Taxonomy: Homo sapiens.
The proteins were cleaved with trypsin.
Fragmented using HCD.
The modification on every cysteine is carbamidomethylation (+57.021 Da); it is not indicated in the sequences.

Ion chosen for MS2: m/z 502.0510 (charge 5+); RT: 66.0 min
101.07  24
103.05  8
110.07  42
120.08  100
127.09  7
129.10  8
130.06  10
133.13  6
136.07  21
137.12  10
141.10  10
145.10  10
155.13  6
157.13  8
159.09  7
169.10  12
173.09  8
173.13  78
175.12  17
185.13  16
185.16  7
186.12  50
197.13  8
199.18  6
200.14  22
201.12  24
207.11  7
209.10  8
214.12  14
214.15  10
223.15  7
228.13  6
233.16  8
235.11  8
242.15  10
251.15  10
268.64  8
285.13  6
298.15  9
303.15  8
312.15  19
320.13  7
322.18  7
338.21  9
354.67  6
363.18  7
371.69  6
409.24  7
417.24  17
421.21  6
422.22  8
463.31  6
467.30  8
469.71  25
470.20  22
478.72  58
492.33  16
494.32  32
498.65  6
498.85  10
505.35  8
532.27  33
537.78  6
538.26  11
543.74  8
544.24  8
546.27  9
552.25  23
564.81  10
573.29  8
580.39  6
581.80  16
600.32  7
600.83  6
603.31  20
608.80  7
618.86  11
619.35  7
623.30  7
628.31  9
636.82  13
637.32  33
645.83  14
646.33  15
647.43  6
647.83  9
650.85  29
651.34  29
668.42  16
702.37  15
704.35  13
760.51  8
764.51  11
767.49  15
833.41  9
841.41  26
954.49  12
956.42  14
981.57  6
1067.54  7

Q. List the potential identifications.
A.
1) QRHNSFADFLQAHLHTADLER (99%)

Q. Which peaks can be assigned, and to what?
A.
y1 +R	175.12
y3 +LE	417.24
y4 +D	532.27
y5 +A	603.31
y6 +T	704.35
y8 +LH	954.49
y9++ +H	546.27
y10++ +A	581.80
y11++ +Q	645.83
y12++ +L	702.37
b3 +QRH	422.22
b4++ +N	268.64
b5 +S	623.30
b5++	312.15
b7 +FA	841.41
b7++	421.21
b8 +D	956.42
b8++	478.72
b9++ +F	552.25
b10++ +L	608.80
b14++	833.41
y10-NH3++	573.29
y11-H2O++	636.82
y11-NH3++	637.32
b5-H2O++	303.15
b8-H2O++	469.71
b8-NH3++	470.20
b9-NH3++	543.74
a1	101.07
prec-NH3^5	498.65
int(TA-CO)	145.10
int(TA)	173.09
int(SF-CO)	207.11
int(AH)	209.10
int(LQ-CO)	214.15
int(HL-CO)	223.15
int(SF)	235.11
int(LQ)	242.15
int(HL)	251.15
int(AHL)	322.18
imm. H	110.07
imm. F	120.08
prec-NH3^5 isotope	498.85
b9-NH3++ isotope	544.24
y11++ isotope	646.33

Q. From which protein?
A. E3 ubiquitin-protein ligase RNF213 (RNF213, Q63HN8), residues 3291 to 3311.